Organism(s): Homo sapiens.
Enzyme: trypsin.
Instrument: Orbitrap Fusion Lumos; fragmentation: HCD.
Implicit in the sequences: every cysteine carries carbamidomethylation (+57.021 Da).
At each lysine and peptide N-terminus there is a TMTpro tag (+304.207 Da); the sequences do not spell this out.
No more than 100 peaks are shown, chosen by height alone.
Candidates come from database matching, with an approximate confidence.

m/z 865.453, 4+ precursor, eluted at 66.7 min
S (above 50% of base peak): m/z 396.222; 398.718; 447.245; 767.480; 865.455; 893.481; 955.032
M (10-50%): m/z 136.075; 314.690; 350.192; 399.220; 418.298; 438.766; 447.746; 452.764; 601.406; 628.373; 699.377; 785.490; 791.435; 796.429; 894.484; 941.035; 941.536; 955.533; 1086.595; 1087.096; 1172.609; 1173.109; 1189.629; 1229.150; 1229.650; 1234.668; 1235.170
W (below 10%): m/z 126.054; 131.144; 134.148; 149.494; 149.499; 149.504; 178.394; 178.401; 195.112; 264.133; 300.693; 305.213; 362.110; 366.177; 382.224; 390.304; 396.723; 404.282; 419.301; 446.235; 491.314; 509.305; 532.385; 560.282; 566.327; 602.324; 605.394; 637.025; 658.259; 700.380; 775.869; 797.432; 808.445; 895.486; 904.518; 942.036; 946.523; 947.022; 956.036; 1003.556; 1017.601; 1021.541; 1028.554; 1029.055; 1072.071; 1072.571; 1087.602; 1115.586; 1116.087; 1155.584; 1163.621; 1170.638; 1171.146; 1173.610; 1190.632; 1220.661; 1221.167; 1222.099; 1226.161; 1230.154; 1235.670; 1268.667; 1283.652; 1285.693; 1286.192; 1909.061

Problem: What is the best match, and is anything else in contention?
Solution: VSHYIINSSGPRPPVPPS[Phospho]PAQPPPGVSPSR 0.99

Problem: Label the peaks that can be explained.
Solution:
| m/z | ion |
|---|---|
| 893.48 | y9 |
| 955.03 | b15^2+ |
| 447.25 | y9^2+ |
| 398.72 | y8^2+ |
| 396.22 | b4^2+ |
| 865.46 | precursor^4+ |
| 955.53 | b15^2+ isotope |
| 452.76 | b5^2+ |
| 796.43 | y8 |
| 699.38 | y7 |
| 894.48 | y9 isotope |
| 314.69 | b3^2+ |
| 628.37 | b3 |
| 1234.67 | b21-98^2+ |
| 1235.17 | b21-98^2+ isotope |
| 1086.60 | b18-98^2+ |
| 1087.10 | b18-98^2+ isotope |
| 350.19 | y7^2+ |
| 447.75 | y9^2+ isotope |
| 1229.65 | y25-98^2+ isotope |
| 136.08 | imm Y |
| 399.22 | y8^2+ isotope |
| 1229.15 | y25-98^2+ |
| 1189.63 | y12 |
| 1172.61 | y12-17 |
| 791.44 | b4 |
| 1171.15 | b20-98^2+ isotope |
| 1235.67 | b21-98^2+ 2nd isotope |
| 404.28 | b1 |
| 658.26 | internal PPS[Phospho]PAQ |
| 1173.61 | y12-17 isotope |
| 946.52 | b15-17^2+ |
| 904.52 | b5 |
| 1170.64 | b20-98^2+ |
| 797.43 | y8 isotope |
| 396.72 | b4^2+ isotope |
| 700.38 | y7 isotope |
| 509.31 | b6^2+ |
| 1021.54 | y10 |
| 956.04 | b15^2+ 2nd isotope |
| 1072.07 | y22-98^2+ |
| 1230.15 | y25-98^2+ 2nd isotope |
| 1029.06 | y21-98^2+ isotope |
| 895.49 | y9 2nd isotope |
| 491.31 | b2 |
| 446.24 | y4 |
| 1017.60 | b6 |
| 1286.19 | y26-98^2+ isotope |
| 1028.55 | y21-98^2+ |
| 131.14 | reporter ion |
| 195.11 | internal PP |
| 775.87 | y15^2+ |
| 1115.59 | y23-98^2+ |
| 566.33 | b7^2+ |
| 1283.65 | b21^2+ |
| 362.11 | internal PPS[Phospho] |
| 134.15 | reporter ion |
| 1072.57 | y22-98^2+ isotope |
| 1003.56 | b16^2+ |
| 1087.60 | b18-98^2+ 2nd isotope |
| 602.32 | y6 |
| 305.21 | whole tag |
| 808.45 | b12^2+ |
| 947.02 | b15-17^2+ isotope |
| 1190.63 | y12 isotope |
| 1909.06 | b15 |
| 1116.09 | y23-98^2+ isotope |
| 637.03 | b15^3+ |
| 1285.69 | y26-98^2+ |

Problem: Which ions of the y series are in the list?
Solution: y4, y6, y7, y8, y9, y10, y12 and y15.

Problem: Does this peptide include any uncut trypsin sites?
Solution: It has none.

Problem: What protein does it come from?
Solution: Adapter molecule crk (CRK, P46108), residues 57 to 86.

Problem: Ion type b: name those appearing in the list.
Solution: b1, b2, b3, b4, b5, b6, b7, b12, b15, b16 and b21.